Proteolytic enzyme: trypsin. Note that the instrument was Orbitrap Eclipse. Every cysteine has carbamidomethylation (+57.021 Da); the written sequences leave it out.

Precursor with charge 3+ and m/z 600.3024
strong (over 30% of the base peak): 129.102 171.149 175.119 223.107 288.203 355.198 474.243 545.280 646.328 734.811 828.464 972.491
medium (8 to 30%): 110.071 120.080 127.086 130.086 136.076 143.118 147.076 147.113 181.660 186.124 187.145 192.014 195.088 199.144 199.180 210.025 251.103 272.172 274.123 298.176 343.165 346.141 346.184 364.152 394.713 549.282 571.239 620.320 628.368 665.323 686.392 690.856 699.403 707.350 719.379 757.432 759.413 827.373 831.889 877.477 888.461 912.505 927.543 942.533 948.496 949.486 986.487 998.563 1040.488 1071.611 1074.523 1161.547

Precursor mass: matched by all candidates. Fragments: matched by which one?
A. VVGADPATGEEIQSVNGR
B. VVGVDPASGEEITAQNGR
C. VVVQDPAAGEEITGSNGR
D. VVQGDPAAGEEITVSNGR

VVGVDPASGEEITAQNGR, labeled B. Matches among the b and y ions: 3 for A, 12 for B, 4 for C and 3 for D.

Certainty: very strong, 99%
Annotation:
ion	m/z
a2+	171.15
y1+	175.12
b2+	199.14
y3+	346.18
y4+	474.24
y5+	545.28
PASGEE internal	571.24
y6+	646.33
y13++	665.32
y7+	759.41
y8+	888.46
b11+	1040.49
y10+	1074.52
y11+	1161.55